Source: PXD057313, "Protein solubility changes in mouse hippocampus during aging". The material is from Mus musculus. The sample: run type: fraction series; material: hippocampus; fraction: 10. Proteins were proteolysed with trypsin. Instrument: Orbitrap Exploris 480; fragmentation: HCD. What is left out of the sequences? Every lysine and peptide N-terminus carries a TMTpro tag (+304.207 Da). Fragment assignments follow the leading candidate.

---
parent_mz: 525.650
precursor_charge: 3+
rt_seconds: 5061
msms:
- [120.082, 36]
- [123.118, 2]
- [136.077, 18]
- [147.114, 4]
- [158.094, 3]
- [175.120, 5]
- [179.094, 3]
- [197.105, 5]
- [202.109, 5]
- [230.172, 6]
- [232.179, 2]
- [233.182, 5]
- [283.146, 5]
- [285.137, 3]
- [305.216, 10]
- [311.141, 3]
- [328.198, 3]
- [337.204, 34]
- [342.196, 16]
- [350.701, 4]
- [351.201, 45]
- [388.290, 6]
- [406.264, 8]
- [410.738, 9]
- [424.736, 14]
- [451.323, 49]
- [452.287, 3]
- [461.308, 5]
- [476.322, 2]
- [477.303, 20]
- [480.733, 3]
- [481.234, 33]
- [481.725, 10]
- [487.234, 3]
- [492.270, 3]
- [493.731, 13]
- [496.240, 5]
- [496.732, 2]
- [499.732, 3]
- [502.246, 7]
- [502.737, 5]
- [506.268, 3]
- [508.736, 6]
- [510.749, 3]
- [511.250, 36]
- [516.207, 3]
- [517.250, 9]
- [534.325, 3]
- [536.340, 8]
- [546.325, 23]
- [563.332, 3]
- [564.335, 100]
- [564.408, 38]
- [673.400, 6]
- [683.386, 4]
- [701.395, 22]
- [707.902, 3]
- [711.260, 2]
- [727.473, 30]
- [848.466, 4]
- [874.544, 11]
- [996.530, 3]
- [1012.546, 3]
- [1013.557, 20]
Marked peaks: 120.08 imm F | 136.08 imm Y | 283.15 internal FY-CO | 285.14 internal HF | 305.22 cleaved tag | 311.14 internal FY | 342.20 b4-H2O^2+ | 351.20 b4^2+ | 406.26 b1 | 424.74 b5^2+ | 451.32 y1 | 477.30 b2 | 506.27 b6^2+ | 536.34 a3 | 546.33 b3-H2O | 564.34 b3 | 564.41 y2 | 673.40 a4 | 683.39 b4-H2O | 701.40 b4 | 727.47 y3 | 848.47 b5 | 874.54 y4
Peptide candidates: {"TASHFYIK": 0.99}
Calculated monoisotopic mass: 1573.9114 Da
Explained intensity: 62%
Bond coverage: 7 of 7
Residues whose order the peaks leave open: none